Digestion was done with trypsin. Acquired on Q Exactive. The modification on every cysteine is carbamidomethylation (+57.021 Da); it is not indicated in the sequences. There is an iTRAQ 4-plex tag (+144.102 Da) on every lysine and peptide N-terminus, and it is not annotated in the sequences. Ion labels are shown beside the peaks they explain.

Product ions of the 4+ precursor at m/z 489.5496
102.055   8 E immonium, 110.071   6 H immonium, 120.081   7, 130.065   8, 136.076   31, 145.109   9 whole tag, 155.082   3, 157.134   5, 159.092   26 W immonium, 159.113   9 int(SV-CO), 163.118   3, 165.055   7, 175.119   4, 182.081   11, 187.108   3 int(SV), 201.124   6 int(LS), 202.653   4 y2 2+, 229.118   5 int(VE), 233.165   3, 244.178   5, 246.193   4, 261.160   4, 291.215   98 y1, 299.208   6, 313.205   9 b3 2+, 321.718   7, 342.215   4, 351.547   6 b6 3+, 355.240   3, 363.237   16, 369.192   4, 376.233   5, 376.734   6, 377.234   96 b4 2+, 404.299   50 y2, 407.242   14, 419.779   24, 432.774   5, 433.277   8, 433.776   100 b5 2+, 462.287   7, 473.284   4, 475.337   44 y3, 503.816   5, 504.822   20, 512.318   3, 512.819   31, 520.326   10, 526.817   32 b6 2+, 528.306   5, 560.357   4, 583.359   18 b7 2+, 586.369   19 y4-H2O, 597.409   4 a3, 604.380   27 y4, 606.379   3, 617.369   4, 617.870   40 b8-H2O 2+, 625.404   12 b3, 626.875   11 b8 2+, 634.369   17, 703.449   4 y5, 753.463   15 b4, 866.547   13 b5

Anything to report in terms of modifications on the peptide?
Nope.

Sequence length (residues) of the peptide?
13 residues long.

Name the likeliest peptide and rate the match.
KAHQLWLSVEALK (0.99)

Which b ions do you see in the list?
b3, b4, b5, b6, b7 and b8.